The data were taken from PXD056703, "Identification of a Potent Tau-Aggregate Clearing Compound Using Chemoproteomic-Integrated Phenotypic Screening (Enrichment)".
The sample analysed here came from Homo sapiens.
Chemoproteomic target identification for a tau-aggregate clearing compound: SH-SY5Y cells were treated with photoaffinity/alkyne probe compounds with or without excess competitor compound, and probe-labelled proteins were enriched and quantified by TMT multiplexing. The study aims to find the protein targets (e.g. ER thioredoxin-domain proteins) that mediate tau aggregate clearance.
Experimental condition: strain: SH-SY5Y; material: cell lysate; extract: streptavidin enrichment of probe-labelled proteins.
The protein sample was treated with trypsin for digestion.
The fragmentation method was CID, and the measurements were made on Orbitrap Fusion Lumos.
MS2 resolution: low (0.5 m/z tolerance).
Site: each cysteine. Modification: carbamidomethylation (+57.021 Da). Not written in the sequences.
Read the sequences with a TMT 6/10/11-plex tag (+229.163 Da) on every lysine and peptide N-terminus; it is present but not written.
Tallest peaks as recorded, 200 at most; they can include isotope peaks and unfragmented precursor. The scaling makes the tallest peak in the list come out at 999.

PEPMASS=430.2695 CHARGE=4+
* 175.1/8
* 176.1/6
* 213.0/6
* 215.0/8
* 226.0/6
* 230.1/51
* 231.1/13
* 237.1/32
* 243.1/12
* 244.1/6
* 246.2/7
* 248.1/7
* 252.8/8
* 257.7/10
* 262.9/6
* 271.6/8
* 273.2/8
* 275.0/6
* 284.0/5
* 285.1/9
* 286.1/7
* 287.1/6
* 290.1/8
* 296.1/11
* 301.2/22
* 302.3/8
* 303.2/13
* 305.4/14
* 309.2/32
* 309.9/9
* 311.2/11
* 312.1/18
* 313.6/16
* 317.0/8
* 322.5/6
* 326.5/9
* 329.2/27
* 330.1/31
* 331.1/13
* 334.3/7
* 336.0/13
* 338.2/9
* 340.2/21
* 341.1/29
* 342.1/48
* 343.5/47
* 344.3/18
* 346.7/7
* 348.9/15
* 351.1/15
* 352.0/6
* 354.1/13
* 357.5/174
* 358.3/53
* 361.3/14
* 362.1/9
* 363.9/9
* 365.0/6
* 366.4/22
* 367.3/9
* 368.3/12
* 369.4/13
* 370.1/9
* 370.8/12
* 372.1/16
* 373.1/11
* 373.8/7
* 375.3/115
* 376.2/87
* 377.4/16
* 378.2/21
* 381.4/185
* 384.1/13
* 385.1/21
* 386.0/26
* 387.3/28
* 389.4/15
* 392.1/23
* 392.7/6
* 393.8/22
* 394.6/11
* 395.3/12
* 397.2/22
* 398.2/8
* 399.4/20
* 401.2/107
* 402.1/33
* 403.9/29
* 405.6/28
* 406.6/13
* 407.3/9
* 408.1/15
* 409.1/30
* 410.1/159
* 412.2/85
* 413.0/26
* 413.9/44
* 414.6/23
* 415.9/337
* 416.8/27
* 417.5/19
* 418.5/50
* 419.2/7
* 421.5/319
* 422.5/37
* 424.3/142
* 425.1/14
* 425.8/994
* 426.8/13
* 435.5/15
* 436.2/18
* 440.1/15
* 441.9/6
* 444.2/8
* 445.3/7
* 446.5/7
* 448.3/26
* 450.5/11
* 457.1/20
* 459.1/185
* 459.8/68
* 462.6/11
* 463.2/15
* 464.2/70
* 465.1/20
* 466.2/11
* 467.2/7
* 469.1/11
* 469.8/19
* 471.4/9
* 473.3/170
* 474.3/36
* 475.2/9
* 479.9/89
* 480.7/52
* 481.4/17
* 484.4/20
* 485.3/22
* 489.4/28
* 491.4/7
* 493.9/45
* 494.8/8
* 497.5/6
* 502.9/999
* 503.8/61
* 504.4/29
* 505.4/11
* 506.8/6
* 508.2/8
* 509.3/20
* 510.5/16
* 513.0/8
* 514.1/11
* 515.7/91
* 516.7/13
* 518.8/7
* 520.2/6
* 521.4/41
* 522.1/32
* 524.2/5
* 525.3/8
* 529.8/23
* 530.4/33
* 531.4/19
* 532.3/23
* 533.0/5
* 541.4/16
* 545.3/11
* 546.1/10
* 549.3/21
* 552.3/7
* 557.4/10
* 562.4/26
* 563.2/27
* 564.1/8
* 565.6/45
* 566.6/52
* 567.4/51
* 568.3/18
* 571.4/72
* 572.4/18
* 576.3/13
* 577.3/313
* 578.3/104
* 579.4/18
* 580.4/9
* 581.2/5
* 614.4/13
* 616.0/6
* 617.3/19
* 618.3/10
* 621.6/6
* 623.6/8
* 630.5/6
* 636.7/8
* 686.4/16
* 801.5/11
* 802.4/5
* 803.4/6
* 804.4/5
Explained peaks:
y2 473.3
y4^2 459.1
y5^2 502.9
y6^3 381.4
b1 301.2
b2 464.2
b3 577.3
b4^2 357.5
b5^2 401.2
y3^2 or b7^3 415.9
precursor-H2O^4 425.8
b2+i 465.1
y2+i 474.3
b3+i 578.3
Top hit: AYIHSSKPK (0.99)
Modified residues: only the fixed ones | Mass error: -0.4 ppm | Share of listed intensity explained: 47% | Cleavages seen: 6 of 8 | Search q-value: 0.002 | Protein match: Protein odr-4 homolog (ODR4, Q5SWX8) | Protein's organism: Homo sapiens | Stretches of unproven order: S6-K7, P8-K9